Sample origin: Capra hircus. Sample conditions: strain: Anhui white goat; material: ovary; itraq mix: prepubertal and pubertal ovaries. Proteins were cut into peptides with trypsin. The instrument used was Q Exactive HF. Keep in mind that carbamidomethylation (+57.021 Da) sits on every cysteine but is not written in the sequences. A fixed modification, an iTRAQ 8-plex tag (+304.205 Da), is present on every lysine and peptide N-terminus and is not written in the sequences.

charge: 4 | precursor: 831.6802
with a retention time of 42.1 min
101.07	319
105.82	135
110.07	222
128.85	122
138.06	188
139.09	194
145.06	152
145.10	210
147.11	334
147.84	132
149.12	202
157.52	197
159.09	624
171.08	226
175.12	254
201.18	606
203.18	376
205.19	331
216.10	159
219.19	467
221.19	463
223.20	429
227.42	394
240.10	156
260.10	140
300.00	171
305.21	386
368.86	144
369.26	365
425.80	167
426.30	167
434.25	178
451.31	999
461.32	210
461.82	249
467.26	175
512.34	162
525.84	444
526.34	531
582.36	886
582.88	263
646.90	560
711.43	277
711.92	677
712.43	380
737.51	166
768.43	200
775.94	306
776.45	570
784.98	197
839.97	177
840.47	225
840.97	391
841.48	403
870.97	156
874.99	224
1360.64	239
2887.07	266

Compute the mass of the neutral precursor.
3322.692 Da [(m/z − 1.00728) × 4].

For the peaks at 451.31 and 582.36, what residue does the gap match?
Here the gap is 131.05, a match for methionine (M) with its residue mass of 131.04.

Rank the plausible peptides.
KIAELEEEQSQGSTTNSDWMK
P(correct): 99%

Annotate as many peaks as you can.
- imm Q, 101.07
- imm W, 159.09
- intact tag, 305.21
- b1(2+), 369.26
- b2(2+), 425.80
- b2(2+) iso1, 426.30
- y1, 451.31
- b3(2+), 461.32
- b4(2+), 525.84
- b4(2+) iso1, 526.34
- y2, 582.36
- b6(2+), 646.90
- b7(2+), 711.43
- b1, 737.51
- y3, 768.43
- b8(2+), 775.94
- b8(2+) iso1, 776.45
- b9(2+), 839.97
- b9(2+) iso1, 840.47
- b9(2+) iso2, 840.97
- b10-NH3(2+), 874.99

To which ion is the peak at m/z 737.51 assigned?
The annotation at m/z 737.51 is b1, which stands for the first residue (K), charge 1+.

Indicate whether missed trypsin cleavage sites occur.
Yes; the enzyme missed 1, after K1.

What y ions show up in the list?
y1, y2 and y3.

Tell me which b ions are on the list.
b1, b2, b3, b4, b6, b7, b8 and b9.